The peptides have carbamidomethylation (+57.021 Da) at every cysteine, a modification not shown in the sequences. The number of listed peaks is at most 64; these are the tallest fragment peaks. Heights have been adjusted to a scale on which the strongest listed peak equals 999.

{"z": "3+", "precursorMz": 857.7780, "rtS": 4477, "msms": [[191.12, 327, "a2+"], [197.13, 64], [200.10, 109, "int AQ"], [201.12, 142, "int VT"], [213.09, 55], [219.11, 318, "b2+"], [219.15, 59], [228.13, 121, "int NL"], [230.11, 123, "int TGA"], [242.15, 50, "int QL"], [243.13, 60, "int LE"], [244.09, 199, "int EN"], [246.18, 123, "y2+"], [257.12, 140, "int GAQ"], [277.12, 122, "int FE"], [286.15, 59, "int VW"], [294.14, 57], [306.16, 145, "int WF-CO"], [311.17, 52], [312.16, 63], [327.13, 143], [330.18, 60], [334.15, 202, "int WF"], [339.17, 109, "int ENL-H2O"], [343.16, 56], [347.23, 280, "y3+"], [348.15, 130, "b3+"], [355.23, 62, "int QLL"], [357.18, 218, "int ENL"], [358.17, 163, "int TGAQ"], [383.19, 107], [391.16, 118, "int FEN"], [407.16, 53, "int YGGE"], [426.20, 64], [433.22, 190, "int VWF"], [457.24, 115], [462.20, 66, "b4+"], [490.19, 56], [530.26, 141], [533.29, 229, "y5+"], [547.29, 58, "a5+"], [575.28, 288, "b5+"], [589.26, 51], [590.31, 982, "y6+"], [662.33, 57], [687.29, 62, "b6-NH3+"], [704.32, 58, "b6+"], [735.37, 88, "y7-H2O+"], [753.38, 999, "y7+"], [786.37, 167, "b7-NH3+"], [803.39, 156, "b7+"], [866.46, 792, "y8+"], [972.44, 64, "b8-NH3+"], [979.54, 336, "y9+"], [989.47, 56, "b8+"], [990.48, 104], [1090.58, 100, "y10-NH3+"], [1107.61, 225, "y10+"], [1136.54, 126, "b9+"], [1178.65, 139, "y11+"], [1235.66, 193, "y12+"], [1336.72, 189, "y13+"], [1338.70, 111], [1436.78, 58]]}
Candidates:
#1 AFENLEVWFVTGAQLLYGGETVK - 0.99
Modified residues: none
Elemental formula: C121H179N27O35
Error: +2.5 ppm
Cleavages seen: 19 of 22
Precursor neutral mass: 2570.312 Da

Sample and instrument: Digested with trypsin. Spectra were acquired by HCD fragmentation; the instrument was Q Exactive.